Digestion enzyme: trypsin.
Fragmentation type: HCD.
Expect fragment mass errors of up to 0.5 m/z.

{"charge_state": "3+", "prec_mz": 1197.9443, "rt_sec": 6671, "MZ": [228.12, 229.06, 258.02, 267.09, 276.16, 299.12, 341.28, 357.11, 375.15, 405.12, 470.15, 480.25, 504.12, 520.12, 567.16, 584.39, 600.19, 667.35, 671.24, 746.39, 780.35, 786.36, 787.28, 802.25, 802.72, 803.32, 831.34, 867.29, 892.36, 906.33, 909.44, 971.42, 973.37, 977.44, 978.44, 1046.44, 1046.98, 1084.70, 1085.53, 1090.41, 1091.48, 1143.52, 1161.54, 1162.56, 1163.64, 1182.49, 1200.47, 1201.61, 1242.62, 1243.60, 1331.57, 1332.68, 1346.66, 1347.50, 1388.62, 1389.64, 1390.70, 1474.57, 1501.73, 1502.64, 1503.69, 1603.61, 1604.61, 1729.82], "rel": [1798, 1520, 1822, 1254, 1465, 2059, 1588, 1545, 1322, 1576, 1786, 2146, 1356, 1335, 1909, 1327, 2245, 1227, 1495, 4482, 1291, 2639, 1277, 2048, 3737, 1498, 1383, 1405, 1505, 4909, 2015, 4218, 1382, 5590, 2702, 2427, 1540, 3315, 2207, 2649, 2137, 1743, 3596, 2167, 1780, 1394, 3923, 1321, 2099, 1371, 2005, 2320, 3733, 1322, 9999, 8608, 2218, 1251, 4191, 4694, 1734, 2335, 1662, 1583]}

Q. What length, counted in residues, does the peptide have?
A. The peptide has 32 residues.

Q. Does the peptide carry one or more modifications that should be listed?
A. Yes, the peptide bears carbamidomethylation on C26.

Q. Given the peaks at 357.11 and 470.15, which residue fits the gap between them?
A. The spacing of 113.04 matches leucine or isoleucine (L/I), whose residue mass is 113.08.

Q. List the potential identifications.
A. KLDLNSDGQLDFQEFLNLIGGLAIAC[Carbamidomethyl]HESFVK [99%]

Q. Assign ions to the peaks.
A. 228.12 is y2-18, 357.11 is b3, 375.15 is y3-18, 470.15 is b4, 480.25 is y4, 584.39 is b5, 600.19 is b11(2+), 671.24 is b6, 746.39 is y6, 786.36 is b7, 787.28 is b7 M+1, 802.72 is b14(2+), 906.33 is y7, 971.42 is b9, 977.44 is y8, 978.44 is y8 M+1, 1046.44 is b18(2+), 1084.70 is b10, 1085.53 is b10 M+1, 1090.41 is y9, 1091.48 is y9 M+1, 1143.52 is y10-18, 1161.54 is y10, 1162.56 is y10 M+1, 1182.49 is b11-17, 1242.62 is b23-18(2+), 1331.57 is y12, 1346.66 is b12, 1347.50 is b12 M+1, 1388.62 is y13, 1389.64 is y13 M+1, 1474.57 is b13, 1501.73 is y14, 1502.64 is y14 M+1, 1603.61 is b14, 1604.61 is b14 M+1

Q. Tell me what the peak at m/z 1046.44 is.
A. The identity of the m/z 1046.44 peak is b18(2+): the first 18 residues (KLDLNSDGQLDFQEFLNL), charge 2+.

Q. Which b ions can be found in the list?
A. b3, b4, b5, b6, b7, b9, b10, b11, b12, b13, b14 and b18.

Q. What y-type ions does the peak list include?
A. y4, y6, y7, y8, y9, y10, y12, y13 and y14.